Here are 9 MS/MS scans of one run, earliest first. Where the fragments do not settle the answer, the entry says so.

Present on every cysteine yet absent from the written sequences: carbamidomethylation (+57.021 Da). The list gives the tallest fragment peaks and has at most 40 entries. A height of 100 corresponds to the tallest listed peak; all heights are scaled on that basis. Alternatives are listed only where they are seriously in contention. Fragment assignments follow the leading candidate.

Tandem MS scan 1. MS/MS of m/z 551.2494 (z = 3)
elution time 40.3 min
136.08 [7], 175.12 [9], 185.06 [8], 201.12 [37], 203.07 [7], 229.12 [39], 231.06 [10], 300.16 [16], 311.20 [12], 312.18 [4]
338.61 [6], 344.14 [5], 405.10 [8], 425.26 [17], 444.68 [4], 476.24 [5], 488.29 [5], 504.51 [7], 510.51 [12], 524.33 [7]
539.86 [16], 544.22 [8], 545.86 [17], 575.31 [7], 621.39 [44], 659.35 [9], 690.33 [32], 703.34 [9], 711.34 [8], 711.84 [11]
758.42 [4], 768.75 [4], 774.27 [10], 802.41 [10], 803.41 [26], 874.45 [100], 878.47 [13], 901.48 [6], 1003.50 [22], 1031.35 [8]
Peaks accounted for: 175.12: y1; 312.18: y2; 425.26: y3; 524.33: y4; 621.39: y5; 311.20: y5 2+; 878.47: y7; 711.34: y12 2+; 231.06: b2; 774.27: b7; 1031.35: b9; 203.07: a2; 711.84: y12 2+ isotope
ID: DDGSFHDPCPVIHR (0.75)
Neutral mass: 1650.726 Da

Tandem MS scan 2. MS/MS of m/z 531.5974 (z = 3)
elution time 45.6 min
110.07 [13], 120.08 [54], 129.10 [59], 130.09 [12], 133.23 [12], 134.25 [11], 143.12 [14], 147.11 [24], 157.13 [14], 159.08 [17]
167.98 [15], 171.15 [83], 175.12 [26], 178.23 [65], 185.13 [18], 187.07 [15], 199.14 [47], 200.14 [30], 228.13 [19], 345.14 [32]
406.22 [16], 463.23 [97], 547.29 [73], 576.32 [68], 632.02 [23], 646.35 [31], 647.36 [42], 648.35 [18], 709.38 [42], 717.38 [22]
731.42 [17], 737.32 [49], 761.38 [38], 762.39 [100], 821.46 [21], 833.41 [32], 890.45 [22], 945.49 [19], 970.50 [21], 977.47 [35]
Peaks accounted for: 147.11: y1; 406.22: y3; 463.23: y4; 576.32: y5; 647.36: y6; 762.39: y7; 890.45: y8; 977.47: y9; 199.14: b2; 129.10: y1-H2O; 130.09: y1-NH3; 171.15: a2; 157.13: internal AL-CO; 159.08: internal AS; 185.13: internal AL; 187.07: internal DA; 345.14: internal AASD
ID: VVAASDASQDALGCVK as its M+2 isotope (0.90)
Monoisotopic mass: 1589.7719 Da
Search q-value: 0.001
Neutral mass: 1591.770 Da (M+2 peak)
Order taken from the database: A3-A7, C14-V15

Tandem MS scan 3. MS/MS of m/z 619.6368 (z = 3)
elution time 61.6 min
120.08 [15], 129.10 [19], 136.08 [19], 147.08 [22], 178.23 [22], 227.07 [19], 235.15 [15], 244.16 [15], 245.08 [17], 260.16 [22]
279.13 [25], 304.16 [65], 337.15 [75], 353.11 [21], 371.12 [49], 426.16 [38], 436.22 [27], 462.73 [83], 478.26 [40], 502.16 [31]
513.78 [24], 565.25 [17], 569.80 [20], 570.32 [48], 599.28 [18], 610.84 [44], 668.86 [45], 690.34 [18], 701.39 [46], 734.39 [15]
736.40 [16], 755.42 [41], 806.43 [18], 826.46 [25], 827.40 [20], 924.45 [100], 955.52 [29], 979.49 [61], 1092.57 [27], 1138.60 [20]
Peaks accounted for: 304.16: y2; 690.34: y6; 827.40: y7; 924.45: y8; 462.73: y8 2+; 1138.60: y10; 569.80: y10 2+; 668.86: y12 2+; 734.39: y13 2+; 245.08: b2; 227.07: b2-H2O; 371.12: b4-H2O; 502.16: b5-H2O
ID: EDSGMVVTLPHAVTDER as its M+1 isotope (0.99)
Monoisotopic mass: 1854.8782 Da
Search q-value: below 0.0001
Neutral mass: 1855.889 Da (M+1 peak)
Order taken from the database: E1-D2, S3-G4, T8-L9, A12-D15, E16-R17

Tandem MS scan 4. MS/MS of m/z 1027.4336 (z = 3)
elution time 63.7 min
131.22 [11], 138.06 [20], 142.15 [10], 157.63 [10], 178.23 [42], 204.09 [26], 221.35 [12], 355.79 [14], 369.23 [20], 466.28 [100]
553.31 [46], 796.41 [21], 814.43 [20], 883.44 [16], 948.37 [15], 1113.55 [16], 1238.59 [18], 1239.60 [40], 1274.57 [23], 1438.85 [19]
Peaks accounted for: 369.23: y3; 466.28: y4; 553.31: y5; 796.41: y7; 883.44: y8; 1113.55: y10
ID: CYEGYSLQNDQNTMTCTESGWSPPPR as its M+2 isotope (0.60)
Neutral mass: 3079.279 Da (M+2 peak)

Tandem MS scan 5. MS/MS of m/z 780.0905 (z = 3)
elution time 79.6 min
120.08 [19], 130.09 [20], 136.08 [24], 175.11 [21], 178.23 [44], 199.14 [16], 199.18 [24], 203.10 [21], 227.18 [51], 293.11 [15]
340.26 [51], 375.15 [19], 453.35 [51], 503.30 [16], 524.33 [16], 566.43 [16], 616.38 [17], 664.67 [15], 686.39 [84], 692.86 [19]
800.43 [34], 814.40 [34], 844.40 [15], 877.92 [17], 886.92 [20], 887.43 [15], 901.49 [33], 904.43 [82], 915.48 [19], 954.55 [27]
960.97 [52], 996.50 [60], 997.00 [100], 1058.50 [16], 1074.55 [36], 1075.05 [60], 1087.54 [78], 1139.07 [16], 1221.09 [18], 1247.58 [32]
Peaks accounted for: 686.39: y6; 800.43: y7; 901.49: y8; 1087.54: y10; 692.86: y13 2+; 886.92: y17 2+; 227.18: b2; 340.26: b3; 453.35: b4; 566.43: b5; 954.55: b9; 130.09: y1-NH3; 877.92: y17-H2O 2+; 199.18: a2
ID: LIILLTDGDPTVGETNPSNIQK (0.90)
Monoisotopic mass: 2337.2428 Da
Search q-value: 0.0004
Neutral mass: 2337.250 Da
Order taken from the database: T6-D9, P10-V12, G13-E14, P17-K22

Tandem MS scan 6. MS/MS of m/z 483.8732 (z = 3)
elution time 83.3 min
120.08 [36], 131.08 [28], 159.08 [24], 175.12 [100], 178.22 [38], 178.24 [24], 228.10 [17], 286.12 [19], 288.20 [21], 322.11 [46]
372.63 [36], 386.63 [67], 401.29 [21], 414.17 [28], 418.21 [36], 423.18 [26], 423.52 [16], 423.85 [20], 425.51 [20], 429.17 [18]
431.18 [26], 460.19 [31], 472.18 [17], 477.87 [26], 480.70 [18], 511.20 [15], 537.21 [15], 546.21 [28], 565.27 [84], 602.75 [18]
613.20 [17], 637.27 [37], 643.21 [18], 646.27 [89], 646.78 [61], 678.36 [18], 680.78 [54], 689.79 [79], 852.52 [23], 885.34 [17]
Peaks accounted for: 175.12: y1; 418.21: y3; 565.27: y4; 678.36: y5; 480.70: y7 2+; 546.21: y8 2+; 602.75: y9 2+; 646.27: y10 2+; 431.18: y10 3+; 689.79: y11 2+; 460.19: y11 3+; 159.08: b2; 643.21: b6; 885.34: b8; 472.18: y7-NH3 2+; 537.21: y8-H2O 2+; 637.27: y10-H2O 2+; 680.78: y11-H2O 2+; 228.10: b3-H2O; 131.08: a2; 477.87: prec-H2O 3+; 120.08: Imm-F
ID: ASSIMDELFQDR with a calcium ion in place of two protons (+37.947 Da) (unlocalised) (0.90)
Neutral mass: 1448.598 Da

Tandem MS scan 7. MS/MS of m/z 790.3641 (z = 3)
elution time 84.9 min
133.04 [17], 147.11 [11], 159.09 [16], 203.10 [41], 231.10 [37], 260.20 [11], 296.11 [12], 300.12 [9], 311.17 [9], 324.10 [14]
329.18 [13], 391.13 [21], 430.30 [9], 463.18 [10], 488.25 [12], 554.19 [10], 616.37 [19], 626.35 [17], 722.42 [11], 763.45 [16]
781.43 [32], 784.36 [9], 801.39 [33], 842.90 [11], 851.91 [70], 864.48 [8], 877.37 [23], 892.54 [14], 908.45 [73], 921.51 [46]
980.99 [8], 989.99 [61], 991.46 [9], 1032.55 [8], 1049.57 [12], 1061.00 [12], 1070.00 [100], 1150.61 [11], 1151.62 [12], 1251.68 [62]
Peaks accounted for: 147.11: y1; 260.20: y2; 430.30: y4; 616.37: y6; 763.45: y7; 864.48: y8; 921.51: y9; 1049.57: y10; 1150.61: y11; 801.39: y15 2+; 851.91: y16 2+; 908.45: y17 2+; 989.99: y18 2+; 1070.00: y19 2+; 231.10: b2; 391.13: b3; 554.19: b4; 1032.55: y10-NH3; 842.90: y16-H2O 2+; 980.99: y18-H2O 2+; 1061.00: y19-H2O 2+; 203.10: a2; 784.36: prec-H2O 3+; 296.11: internal CY-CO; 324.10: internal CY; 133.04: Imm-C(cam); 159.09: Imm-W; 1151.62: y11 isotope
ID: TECYITGWGETQGTFGEGLLK with a sodium ion in place of a proton (+21.982 Da); the site is not settled (0.90)
Neutral mass: 2368.070 Da

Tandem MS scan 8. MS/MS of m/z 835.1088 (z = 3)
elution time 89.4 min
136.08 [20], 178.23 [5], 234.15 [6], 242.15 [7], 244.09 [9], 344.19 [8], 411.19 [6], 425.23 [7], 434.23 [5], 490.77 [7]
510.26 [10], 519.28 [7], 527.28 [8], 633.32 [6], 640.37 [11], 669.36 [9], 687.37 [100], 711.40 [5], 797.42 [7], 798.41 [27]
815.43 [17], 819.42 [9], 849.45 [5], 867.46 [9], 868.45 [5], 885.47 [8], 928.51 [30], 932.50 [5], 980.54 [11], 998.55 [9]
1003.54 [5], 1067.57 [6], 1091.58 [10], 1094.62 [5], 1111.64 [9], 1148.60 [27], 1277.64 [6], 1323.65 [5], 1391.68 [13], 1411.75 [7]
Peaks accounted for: 234.15: y2; 519.28: y5; 687.37: y7; 344.19: y7 2+; 815.43: y8; 928.51: y9; 1091.58: y10; 1148.60: y11; 1277.64: y12; 1391.68: y13; 527.28: b5; 640.37: b6; 711.40: b7; 885.47: b9; 998.55: b10; 1111.64: b11; 1411.75: b14; 669.36: y7-H2O; 797.42: y8-H2O; 798.41: y8-NH3; 411.19: b4-NH3; 510.26: b5-NH3; 867.46: b9-H2O; 868.45: b9-NH3; 980.54: b10-H2O; 1094.62: b11-NH3; 242.15: internal LQ; 244.09: internal NE; 136.08: Imm-Y
ID: QEGLVIASSLLNEGYLQPAGDLSK as its M+1 isotope (0.99)
Monoisotopic mass: 2501.3013 Da
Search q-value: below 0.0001
Neutral mass: 2502.305 Da (M+1 peak)
Order taken from the database: Q1-V5, P18-A19, G20-L22, S23-K24

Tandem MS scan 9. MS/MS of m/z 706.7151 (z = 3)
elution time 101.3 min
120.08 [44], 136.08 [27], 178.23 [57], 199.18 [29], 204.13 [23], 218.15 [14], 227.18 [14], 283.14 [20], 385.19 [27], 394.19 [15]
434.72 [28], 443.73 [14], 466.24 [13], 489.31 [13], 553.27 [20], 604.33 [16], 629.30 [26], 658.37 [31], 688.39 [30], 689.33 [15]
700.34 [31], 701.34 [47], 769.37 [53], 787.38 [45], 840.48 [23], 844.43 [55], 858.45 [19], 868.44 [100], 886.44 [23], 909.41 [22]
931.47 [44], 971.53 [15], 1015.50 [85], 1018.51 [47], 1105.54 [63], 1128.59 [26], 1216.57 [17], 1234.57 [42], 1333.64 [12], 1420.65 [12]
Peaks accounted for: 218.15: y2; 489.31: y5; 604.33: y6; 868.44: y8; 434.72: y8 2+; 1015.50: y9; 1128.59: y10; 227.18: b2; 658.37: b7; 840.48: b9-H2O; 971.53: b10-H2O; 199.18: a2; 120.08: Imm-F; 136.08: Imm-Y
ID: ILSSSGILSMLFYTDSAIAK as its M+1 isotope (0.90)
Monoisotopic mass: 2116.1126 Da
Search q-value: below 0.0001
Neutral mass: 2117.123 Da (M+1 peak)
Order taken from the database: S3-I7, L8-M10, Y13-T14, S16-I18, A19-K20

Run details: Proteins were proteolysed with trypsin. MS2 spectra: HCD, acquired on Orbitrap Fusion Lumos.